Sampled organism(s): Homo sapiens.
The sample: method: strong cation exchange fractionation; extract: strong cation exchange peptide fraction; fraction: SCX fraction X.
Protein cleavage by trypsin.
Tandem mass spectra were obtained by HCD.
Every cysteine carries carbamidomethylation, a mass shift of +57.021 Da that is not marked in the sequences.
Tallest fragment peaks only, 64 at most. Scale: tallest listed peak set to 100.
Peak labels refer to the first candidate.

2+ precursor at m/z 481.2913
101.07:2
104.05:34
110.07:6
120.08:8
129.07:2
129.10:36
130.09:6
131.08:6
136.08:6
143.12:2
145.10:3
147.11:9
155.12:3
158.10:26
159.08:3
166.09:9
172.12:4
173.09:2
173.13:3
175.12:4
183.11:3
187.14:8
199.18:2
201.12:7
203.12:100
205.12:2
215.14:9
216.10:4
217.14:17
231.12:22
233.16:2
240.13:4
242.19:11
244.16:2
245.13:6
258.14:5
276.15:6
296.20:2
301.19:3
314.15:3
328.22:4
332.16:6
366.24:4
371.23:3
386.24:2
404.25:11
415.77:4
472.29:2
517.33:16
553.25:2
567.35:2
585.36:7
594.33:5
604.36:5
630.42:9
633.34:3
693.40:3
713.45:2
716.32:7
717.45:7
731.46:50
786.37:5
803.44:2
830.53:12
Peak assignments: 104.05: imm M; 129.10: y1-H2O; 130.09: y1-NH3; 147.11: y1; 173.13: internal VT-CO; 183.11: internal VT-H2O; 187.14: internal TL-CO; 201.12: internal VT; 203.12: a2; 215.14: internal TL; 231.12: b2; 242.19: internal LK; 258.14: y2-H2O; 276.15: y2; 314.15: b3-H2O; 328.22: internal TLL; 332.16: b3; 366.24: y6++; 371.23: internal LKE; 386.24: y3-H2O; 404.25: y3; 415.77: y7++; 472.29: p-H2O++; 517.33: y4; 630.42: y5; 713.45: y6-H2O; 731.46: y6; 830.53: y7
Proposed peptide: MVTLLKEK - 0.99
Modified residues: none | Precursor error: +0.3 ppm | Neutral mass: 960.568 Da | Order taken from the database: none